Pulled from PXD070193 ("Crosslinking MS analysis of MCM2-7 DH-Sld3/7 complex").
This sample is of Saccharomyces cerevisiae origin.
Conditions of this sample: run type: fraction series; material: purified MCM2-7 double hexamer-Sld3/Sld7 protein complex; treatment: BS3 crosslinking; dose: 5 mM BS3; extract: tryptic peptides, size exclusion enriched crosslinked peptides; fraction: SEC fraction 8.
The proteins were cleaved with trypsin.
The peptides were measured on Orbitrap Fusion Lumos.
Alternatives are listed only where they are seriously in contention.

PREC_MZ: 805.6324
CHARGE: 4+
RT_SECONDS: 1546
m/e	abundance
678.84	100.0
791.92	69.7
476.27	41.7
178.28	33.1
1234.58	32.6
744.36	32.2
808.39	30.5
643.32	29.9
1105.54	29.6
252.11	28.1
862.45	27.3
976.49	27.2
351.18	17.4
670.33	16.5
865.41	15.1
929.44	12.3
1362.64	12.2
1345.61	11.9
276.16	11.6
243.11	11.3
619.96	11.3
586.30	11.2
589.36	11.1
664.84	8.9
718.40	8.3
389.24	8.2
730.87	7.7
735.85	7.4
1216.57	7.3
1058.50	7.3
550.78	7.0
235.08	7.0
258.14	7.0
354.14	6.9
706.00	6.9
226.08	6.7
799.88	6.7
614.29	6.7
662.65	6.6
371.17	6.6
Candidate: NHVINIHTGNANAMQNQQEENGSEISIEK - 99%
Modifications: none
Molecular formula: C131H211N43O50S
Intensity explained: 79%
Bond coverage: 19 of 28
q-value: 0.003
Protein's organism: Saccharomyces cerevisiae
Precursor neutral mass: 3218.500 Da
Specificity: one end was not made by the enzyme
Order taken from the database: N1-H2, I4-N10, G22-S23, E28-K29
Ion assignments:
- 235.08: b2-NH3
- 243.11: int. QN
- 252.11: b2
- 258.14: y2-H2O
- 276.16: y2
- 351.18: b3
- 371.17: int. QNQ
- 389.24: y3
- 476.27: y4
- 550.78: b10++
- 586.30: b11++
- 589.36: y5
- 619.96: b17+++
- 643.32: b12++
- 662.65: b18+++
- 670.33: b13-NH3++
- 678.84: b13++
- 718.40: y6
- 735.85: b14-NH3++
- 744.36: b14++
- 799.88: b15-NH3++
- 808.39: b15++
- 862.45: y8
- 865.41: b16++
- 929.44: b17++
- 976.49: y9
- 1105.54: y10
- 1216.57: y11-H2O
- 1234.58: y11
- 1345.61: y12-NH3
- 1362.64: y12